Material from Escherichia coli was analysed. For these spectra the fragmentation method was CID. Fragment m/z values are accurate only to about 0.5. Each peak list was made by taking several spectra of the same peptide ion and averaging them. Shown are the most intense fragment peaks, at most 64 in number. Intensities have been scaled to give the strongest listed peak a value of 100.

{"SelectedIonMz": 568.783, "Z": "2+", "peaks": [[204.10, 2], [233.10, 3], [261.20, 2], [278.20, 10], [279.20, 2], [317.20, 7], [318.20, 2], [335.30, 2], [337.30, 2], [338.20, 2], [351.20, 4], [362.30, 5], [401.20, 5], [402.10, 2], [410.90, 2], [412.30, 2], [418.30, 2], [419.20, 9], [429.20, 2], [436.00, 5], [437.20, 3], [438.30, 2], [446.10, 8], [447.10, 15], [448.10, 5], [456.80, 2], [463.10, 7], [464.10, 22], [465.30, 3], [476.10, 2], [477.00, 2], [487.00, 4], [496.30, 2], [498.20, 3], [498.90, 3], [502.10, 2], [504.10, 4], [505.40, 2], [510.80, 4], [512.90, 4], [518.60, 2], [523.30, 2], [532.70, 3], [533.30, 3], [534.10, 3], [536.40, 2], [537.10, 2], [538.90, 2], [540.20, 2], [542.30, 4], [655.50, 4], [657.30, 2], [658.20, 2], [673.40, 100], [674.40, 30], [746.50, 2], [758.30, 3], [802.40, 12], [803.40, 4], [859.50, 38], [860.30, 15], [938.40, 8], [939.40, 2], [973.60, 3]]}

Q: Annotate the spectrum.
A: 673.40 is y7, 859.50 is y9, 464.10 is b4, 447.10 is b4-NH3, 802.40 is y8, 278.20 is b2, 446.10 is b4-H2O, 317.20 is b3-H2O, 448.10 is b4-NH3 isotope, 362.30 is y4, 803.40 is y8 isotope, 655.50 is y7-H2O, 533.30 is a5, 465.30 is b4 isotope, 758.30 is b7-NH3, 335.30 is b3

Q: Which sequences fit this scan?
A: YNGEPLTGTGK
Confidence: 0.99

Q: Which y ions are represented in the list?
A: y4, y7, y8 and y9.

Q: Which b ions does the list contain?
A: b2, b3 and b4.

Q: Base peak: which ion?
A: Peak at m/z 673.40, assigned y7: the last 7 residues (PLTGTGK), charge 1+.

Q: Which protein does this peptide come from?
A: AsmA family protein YhjG (yhjG, P37645), residues 225 to 235.